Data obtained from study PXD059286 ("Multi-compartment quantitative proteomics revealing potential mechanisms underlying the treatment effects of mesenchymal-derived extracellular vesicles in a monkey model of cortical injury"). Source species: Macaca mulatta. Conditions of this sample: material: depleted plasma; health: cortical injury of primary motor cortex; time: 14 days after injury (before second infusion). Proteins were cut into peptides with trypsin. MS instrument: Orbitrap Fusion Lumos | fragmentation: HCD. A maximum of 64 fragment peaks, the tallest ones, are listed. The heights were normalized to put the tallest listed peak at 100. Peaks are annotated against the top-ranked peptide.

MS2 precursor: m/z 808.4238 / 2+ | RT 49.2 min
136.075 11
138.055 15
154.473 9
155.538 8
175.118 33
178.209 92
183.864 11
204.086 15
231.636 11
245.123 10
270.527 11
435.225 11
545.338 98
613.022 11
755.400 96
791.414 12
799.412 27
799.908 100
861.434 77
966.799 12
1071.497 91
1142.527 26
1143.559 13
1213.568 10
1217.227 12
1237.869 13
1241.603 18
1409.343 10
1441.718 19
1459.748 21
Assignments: y_1 175.118; y_5 545.338; y_9 861.434; y_14 1459.748; b_6 755.400; b_10 1071.497; b_11 1142.527; b_12 1241.603; b_14 1441.718; y_2-NH3 245.123; prec-H2O 2+ 799.412; prec-NH3 2+ 799.908
Ranked matches: {"RIQIEDGSGDAVLSR": 0.90}
Chemical formula: C66H114N22O25
Precursor error: +0.3 ppm
Precursor neutral mass: 1614.833 Da
Order taken from the database: I2-D6, G7-D10, L13-S14